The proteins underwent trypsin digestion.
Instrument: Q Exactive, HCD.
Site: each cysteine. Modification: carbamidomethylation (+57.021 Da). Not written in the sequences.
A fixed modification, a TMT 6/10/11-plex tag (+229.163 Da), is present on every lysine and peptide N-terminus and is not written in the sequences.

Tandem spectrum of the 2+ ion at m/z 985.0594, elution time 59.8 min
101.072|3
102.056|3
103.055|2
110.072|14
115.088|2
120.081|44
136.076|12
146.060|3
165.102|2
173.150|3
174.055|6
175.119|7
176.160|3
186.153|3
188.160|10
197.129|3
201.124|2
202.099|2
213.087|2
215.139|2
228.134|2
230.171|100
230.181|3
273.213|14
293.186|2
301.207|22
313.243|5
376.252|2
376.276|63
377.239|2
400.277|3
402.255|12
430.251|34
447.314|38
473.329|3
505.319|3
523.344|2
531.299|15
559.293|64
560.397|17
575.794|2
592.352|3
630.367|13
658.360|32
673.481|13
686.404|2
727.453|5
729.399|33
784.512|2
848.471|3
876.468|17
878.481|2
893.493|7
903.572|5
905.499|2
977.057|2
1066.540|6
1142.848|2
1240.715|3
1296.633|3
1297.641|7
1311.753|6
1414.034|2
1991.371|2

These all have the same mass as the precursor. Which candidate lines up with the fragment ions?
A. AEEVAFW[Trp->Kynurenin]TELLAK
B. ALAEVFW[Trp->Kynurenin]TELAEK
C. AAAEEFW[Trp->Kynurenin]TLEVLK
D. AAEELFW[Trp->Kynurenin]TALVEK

A. Per candidate, the matched b and y ions number 15 for A, 3 for B, 2 for C and 3 for D.

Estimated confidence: 90%
Annotation:
y1: 376.276
y2: 447.314
y3: 560.397
y4: 673.481
y6: 903.572
y8: 1240.715
y9: 1311.753
b1: 301.207
b2: 430.251
b3: 559.293
b4: 658.360
b5: 729.399
b6: 876.468
b7: 1066.540
b9: 1296.633
y5-H2O: 784.512
a1: 273.213
a2: 402.255
a3: 531.299
a4: 630.367
a6: 848.471
imm. E: 102.056
imm. F: 120.081
whole tag: 230.171